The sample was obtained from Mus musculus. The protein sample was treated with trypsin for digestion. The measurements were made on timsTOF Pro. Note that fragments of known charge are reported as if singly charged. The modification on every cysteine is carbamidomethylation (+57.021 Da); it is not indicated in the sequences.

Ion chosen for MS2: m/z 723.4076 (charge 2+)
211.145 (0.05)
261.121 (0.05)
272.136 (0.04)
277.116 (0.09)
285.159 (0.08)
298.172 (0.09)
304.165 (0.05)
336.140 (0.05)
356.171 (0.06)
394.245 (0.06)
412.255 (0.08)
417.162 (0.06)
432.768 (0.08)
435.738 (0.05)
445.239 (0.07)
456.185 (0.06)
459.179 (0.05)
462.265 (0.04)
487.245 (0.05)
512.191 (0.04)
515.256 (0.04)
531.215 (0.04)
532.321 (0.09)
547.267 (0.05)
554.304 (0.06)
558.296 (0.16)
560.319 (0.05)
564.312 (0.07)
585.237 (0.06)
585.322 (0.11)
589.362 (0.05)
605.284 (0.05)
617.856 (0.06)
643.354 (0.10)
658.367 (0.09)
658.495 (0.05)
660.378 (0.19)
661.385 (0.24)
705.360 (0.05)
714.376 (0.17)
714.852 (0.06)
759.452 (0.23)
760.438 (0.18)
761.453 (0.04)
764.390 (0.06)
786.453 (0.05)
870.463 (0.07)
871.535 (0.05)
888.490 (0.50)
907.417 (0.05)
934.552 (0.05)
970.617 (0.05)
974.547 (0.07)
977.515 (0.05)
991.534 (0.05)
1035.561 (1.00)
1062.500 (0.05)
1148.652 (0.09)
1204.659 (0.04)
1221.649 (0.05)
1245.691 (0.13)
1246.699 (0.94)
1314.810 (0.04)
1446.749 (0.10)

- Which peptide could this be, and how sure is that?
  SLPIFEVQRPFL, probability 0.99

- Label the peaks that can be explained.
  - 298.172: b(3)
- 435.738: y(7)-H2O²⁺
- 532.321: y(4)
- 643.354: y(5)-NH3
- 660.378: y(5)
- 714.376: int(PIFEVQ)
- 759.452: y(6)
- 888.490: y(7)
- 1035.561: y(8)
- 1148.652: y(9)
- 1245.691: y(10)

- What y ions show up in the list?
  y4, y5, y6, y7, y8, y9 and y10.

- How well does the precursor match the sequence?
  Taking 723.4112 as the calculated m/z, the error equals -5.0 ppm.

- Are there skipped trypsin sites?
  None were missed.

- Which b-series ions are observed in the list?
  b3.